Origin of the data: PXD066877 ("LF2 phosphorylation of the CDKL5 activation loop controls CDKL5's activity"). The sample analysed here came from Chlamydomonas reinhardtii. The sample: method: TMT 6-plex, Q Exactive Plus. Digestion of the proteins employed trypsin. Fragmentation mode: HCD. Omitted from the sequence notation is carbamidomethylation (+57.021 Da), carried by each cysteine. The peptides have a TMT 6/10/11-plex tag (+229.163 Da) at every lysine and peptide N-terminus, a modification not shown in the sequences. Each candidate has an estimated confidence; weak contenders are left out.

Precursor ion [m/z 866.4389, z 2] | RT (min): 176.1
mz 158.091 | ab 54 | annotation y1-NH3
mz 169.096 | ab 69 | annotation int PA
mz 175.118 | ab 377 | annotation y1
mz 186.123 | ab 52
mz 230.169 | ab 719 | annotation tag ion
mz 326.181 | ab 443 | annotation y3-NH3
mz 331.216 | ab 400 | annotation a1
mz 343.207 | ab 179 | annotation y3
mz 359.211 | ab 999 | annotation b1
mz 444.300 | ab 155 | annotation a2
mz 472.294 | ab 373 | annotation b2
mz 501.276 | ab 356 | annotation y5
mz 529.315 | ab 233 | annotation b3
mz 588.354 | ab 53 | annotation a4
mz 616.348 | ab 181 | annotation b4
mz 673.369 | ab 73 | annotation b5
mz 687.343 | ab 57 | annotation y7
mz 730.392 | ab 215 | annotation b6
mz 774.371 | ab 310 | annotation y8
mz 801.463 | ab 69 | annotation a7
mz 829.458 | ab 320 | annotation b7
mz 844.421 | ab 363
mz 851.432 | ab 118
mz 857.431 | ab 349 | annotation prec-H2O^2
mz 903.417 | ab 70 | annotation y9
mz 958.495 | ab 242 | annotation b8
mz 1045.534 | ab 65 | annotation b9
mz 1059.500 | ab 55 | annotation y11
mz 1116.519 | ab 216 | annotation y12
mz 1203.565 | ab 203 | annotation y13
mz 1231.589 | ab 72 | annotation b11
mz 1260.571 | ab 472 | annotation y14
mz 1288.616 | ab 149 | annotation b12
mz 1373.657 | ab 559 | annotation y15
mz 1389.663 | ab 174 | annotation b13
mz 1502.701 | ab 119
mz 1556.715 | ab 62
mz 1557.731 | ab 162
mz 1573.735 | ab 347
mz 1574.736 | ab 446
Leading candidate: ELGSGGVESGEGTPAR, secure
Modified residues: only the fixed ones | Chemical formula: C68[13C]4H119N20[15N]O28 | Monoisotopic mass: 1730.8638 Da | Precursor error: -0.3 ppm | Bonds covered: 13 of 15 | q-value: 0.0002